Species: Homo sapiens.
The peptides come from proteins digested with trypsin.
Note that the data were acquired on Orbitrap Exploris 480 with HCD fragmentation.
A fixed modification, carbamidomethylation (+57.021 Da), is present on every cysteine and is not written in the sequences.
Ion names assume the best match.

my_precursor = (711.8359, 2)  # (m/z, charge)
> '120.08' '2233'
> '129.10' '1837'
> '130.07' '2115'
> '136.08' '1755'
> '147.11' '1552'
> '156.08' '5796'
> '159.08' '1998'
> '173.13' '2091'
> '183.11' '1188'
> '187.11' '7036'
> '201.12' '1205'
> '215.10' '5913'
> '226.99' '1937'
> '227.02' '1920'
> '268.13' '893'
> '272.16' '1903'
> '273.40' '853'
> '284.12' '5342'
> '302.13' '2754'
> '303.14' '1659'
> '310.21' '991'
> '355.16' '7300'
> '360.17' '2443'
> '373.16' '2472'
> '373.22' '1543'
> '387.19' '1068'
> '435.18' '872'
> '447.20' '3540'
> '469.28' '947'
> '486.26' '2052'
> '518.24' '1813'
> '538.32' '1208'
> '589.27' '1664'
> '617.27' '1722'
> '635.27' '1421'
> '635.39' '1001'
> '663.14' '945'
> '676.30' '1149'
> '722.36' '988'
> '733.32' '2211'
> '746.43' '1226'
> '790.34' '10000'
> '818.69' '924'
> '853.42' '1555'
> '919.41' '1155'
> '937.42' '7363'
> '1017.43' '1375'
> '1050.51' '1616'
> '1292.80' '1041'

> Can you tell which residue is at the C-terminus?
Histidine (H).

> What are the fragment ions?
ion	m/z
y1 +H	156.08
y2 +F	303.14
y3 +G	360.17
y4 +S	447.20
y5 +A	518.24
y6 +A	589.27
y7 +S	676.30
y8 +G	733.32
y9 +G	790.34
y10 +F	937.42
y11 +L	1050.51
b2 +DV	215.10
b3 +S	302.13
b4 +A	373.16
b5 +L	486.26
y10-H2O	919.41
b3-H2O	284.12
b4-H2O	355.16
a2	187.11
int. SA	159.08
int. SAL	272.16
imm(F)	120.08

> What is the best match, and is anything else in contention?
DVSALFGGSAASGFH - 0.99